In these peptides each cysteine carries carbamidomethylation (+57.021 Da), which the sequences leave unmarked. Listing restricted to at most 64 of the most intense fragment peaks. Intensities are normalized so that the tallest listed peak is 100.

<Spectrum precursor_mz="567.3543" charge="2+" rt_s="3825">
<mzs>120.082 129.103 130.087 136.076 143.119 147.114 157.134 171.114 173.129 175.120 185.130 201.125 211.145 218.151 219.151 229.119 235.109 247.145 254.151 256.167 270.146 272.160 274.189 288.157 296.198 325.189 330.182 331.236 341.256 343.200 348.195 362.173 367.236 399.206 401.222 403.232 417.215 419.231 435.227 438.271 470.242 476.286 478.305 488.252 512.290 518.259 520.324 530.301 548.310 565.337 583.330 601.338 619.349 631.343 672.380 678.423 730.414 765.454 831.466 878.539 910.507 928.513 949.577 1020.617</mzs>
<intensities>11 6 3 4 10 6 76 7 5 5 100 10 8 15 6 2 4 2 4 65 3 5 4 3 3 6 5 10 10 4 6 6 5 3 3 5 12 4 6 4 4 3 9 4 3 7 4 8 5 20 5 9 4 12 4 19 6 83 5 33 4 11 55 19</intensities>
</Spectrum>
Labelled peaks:
- 120.082: imm. F
- 129.103: y(1)-18
- 130.087: y(1)-17
- 147.114: y(1)
- 157.134: a(2)
- 185.130: b(2)
- 201.125: y(2)-17
- 218.151: y(2)
- 235.109: int. SF
- 254.151: int. ALS-18
- 256.167: b(3)
- 270.146: int. SLS-18
- 272.160: int. ALS
- 288.157: int. SLS
- 330.182: int. LSF-18
- 331.236: y(3)
- 343.200: int. AALS
- 348.195: int. LSF
- 419.231: int. SFIA
- 435.227: int. SLSF
- 438.271: b(5)-18
- 478.305: y(4)
- 548.310: y(5)-17
- 565.337: y(5)
- 678.423: y(6)
- 765.454: y(7)
- 878.539: y(8)
- 949.577: y(9)
- 1020.617: y(10)
Likeliest peptide: LAALSLSFIAK (confidence 99%)
Modifications: none
Molecular formula: C54H92N12O14
Error: +7.4 ppm
Matched intensity: 75%
From protein: Solute carrier organic anion transporter family member 1B1 (SLCO1B1, Q9Y6L6)
Position in protein: 31-41
Protein's organism: Homo sapiens

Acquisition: Source species: Homo sapiens. Fragmentation: HCD.